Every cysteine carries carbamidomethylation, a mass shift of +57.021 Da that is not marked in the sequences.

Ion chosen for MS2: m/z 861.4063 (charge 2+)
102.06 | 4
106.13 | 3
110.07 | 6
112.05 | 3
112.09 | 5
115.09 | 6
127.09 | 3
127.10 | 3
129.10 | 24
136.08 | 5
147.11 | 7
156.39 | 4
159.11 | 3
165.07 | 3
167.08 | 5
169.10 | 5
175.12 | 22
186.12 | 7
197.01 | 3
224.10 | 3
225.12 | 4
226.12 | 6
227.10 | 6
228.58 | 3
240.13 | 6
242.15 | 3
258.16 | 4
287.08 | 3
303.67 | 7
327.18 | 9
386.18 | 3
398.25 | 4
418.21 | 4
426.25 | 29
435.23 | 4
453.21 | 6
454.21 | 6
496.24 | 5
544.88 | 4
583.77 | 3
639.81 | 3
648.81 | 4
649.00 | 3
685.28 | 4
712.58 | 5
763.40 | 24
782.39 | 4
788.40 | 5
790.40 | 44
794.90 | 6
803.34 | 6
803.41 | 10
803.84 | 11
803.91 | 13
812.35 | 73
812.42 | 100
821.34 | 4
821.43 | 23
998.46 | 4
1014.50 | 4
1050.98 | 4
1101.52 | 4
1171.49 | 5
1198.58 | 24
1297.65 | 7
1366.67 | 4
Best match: RTS[Phospho]VPSPEQPQPYR
Conf.: 95%
Taxon: Homo sapiens | Residues whose order the peaks leave open: R1-T2, P5-S6, P7-E8, Q9-Q11, P12-Y13
Assigned peaks:
m/z 102.06: immonium E
m/z 112.09: immonium R-NH3
m/z 136.08: immonium Y
m/z 175.12: y1
m/z 258.16: b2
m/z 327.18: b3-H3PO4
m/z 418.21: y3-NH3
m/z 426.25: b4-H3PO4
m/z 435.23: y3
m/z 788.40: y6
m/z 812.42: parent-H3PO4^2
m/z 1014.50: y8
m/z 1198.58: y10
m/z 1297.65: y11
m/z 1366.67: y12-H3PO4

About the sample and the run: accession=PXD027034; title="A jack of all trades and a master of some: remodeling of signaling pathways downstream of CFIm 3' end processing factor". Sample origin: Homo sapiens. Sample conditions: material: cultured cells (cell line). Acquisition instrument: Q Exactive HF.